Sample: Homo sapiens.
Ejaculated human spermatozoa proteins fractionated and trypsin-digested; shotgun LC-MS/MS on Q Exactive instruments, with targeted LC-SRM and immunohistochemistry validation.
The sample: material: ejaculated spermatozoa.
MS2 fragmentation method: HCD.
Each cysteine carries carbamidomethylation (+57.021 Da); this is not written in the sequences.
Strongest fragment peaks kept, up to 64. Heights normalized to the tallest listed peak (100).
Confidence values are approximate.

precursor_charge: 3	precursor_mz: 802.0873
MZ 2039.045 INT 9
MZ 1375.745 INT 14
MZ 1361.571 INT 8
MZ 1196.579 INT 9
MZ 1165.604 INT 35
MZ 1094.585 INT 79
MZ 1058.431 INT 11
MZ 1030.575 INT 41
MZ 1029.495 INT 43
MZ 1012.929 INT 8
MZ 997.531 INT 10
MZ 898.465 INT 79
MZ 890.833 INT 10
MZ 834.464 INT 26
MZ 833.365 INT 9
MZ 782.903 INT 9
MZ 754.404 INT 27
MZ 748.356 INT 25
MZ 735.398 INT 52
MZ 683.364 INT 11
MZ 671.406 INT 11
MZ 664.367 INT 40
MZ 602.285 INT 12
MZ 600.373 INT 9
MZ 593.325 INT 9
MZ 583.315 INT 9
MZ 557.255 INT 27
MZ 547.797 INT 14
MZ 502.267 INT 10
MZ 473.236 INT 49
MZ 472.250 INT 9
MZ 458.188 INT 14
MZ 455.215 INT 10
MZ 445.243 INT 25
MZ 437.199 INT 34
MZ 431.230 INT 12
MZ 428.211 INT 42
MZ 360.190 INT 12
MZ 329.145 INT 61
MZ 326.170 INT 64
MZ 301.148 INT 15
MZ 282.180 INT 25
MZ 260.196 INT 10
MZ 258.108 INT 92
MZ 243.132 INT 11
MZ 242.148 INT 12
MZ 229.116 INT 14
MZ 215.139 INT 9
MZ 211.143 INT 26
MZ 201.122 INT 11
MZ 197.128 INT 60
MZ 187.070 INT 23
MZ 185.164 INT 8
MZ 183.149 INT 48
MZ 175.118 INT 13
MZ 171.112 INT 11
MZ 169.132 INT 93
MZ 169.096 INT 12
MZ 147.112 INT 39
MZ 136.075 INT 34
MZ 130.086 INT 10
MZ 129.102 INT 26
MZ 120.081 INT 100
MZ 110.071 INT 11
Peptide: ADAAVEPIDFPIAPVYAASM(ox)VLK
P(correct): 99%
Other possibilities: none in contention
Chemical formula: C111H174N24O33S; Explained intensity: 78%; Bonds covered: 15 of 22; Species: Homo sapiens; Order taken from the database: A1-D2, P7-F10, P11-I12, S19-V21
Peak identities:
imm. F 120.081
y1-H2O 129.102
y1-NH3 130.086
imm. Y 136.075
y1 147.112
AP internal 169.096
PV-CO internal 169.132
AV internal 171.112
PI-CO internal 183.149
b2 187.070
PV internal 197.128
VE-CO internal 201.122
PI internal 211.143
VE internal 229.116
AAV internal 242.148
b3 258.108
y2 260.196
PIA internal 282.180
a4 301.148
VEP internal 326.170
b4 329.145
PVY internal 360.190
b5 428.211
APVY internal 431.230
PIDF internal 473.236
PVYAA internal 502.267
y10(2+) 547.797
b6 557.255
y11(2+) 583.315
y5 593.325
y6-CH4SO 600.373
y6 664.367
y7-CH4SO 671.406
y7 735.398
y8-CH4SO 834.464
y8 898.465
y9 997.531
b10 1029.495
y10 1094.585
y13 1375.745